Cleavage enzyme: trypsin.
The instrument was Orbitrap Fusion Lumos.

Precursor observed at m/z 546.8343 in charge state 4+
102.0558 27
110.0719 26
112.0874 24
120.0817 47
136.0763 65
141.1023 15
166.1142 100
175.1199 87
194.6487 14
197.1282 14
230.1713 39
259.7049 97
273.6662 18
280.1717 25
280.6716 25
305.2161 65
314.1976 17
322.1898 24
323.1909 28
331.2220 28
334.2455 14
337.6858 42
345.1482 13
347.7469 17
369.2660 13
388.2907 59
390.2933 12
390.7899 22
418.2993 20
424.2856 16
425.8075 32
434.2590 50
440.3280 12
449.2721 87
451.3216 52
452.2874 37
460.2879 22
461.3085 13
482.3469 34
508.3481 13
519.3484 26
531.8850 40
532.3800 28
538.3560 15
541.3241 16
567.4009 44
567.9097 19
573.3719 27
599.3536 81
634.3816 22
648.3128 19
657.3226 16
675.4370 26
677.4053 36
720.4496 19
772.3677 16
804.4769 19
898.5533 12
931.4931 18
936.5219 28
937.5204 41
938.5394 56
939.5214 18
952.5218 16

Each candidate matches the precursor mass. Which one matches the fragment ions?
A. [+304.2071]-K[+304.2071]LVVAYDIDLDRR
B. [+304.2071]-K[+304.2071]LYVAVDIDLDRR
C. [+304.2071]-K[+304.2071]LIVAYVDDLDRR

The peptide is [+304.2071]-K[+304.2071]LIVAYVDDLDRR (C). In terms of matched b and y ions, the counts are 7 for A, 7 for B and 10 for C.

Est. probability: 99%
Peak assignments: 175.1199 y1+; 331.2220 y2+; 166.1142 y2++; 280.1717 y4++; 337.6858 y5++; 369.2660 b1++; 425.8075 b2++; 482.3469 b3++; 531.8850 b4++; 567.4009 b5++; 314.1976 y2-NH3+; 541.3241 y4-H2O+; 772.3677 y6-NH3+; 112.0874 Imm-R-NH3; 136.0763 Imm-Y; 305.2161 whole tag